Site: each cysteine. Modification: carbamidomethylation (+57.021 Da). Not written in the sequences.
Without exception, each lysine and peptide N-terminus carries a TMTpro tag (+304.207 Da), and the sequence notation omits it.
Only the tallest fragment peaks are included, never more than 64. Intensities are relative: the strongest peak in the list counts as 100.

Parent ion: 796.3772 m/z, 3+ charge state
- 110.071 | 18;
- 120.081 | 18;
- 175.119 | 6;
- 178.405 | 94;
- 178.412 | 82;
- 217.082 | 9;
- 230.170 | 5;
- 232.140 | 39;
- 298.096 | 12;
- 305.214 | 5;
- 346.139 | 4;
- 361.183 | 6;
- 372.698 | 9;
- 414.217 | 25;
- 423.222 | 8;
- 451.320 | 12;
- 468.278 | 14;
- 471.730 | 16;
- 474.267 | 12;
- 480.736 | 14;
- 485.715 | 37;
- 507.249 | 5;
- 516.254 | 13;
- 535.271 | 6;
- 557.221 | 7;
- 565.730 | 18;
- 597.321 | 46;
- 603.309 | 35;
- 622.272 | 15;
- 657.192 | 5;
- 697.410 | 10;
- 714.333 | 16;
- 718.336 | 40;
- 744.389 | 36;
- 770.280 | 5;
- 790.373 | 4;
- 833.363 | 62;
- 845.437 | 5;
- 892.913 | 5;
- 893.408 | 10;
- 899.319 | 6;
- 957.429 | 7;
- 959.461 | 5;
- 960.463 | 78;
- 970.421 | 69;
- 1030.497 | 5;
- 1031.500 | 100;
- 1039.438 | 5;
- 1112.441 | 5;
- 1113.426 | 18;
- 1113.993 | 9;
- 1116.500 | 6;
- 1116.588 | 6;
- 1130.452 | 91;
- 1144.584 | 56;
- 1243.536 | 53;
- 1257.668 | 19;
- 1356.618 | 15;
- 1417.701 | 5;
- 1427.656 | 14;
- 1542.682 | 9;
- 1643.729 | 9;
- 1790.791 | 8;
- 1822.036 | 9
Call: YEFTDALLCHDDELEGR
Est. probability: 0.99
Not ruled out: none found
Calculated mass: 2386.1072 Da
Bonds covered: 16 of 16
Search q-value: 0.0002
Source protein: Prolyl 3-hydroxylase OGFOD1 (OGFOD1, Q8N543)
Location: 146-162
Order not fixed by the main ion series: none
Fragment annotation: 175.119 = y(1), 232.140 = y(2), 361.183 = y(3), 474.267 = y(4), 603.309 = y(5), 718.336 = y(6), 833.363 = y(7), 970.421 = y(8), 485.715 = y(8)++, 1130.452 = y(9), 565.730 = y(9)++, 1243.536 = y(10), 622.272 = y(10)++, 1356.618 = y(11), 1427.656 = y(12), 714.333 = y(12)++, 1542.682 = y(13), 1643.729 = y(14), 1790.791 = y(15), 468.278 = b(1), 597.321 = b(2), 744.389 = b(3), 845.437 = b(4), 960.463 = b(5), 1031.500 = b(6), 1144.584 = b(7), 1257.668 = b(8), 1417.701 = b(9), 892.913 = b(12)++, 957.429 = b(13)++, 1112.441 = y(9)-H2O, 1113.426 = y(9)-NH3, 557.221 = y(9)-NH3++, 1116.588 = a(7), 790.373 = precursor-H2O+++, 217.082 = int(TD), 298.096 = int(CH), 110.071 = H immonium, 120.081 = F immonium, 305.214 = tag ion, 893.408 = b(12)++ M+1

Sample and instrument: Species: Homo sapiens. Conditions of this sample: strain: HCT116; material: cell lysate; extract: soluble fraction after 48-58 °C heat gradient; multiplexed treatments: water control, O-acetyl-ADP-ribose, ADP-ribose, nicotinamide, NAD, AMP (1 mM each). Digestion: trypsin. The spectra come from Orbitrap Fusion Lumos, and fragmentation was by HCD.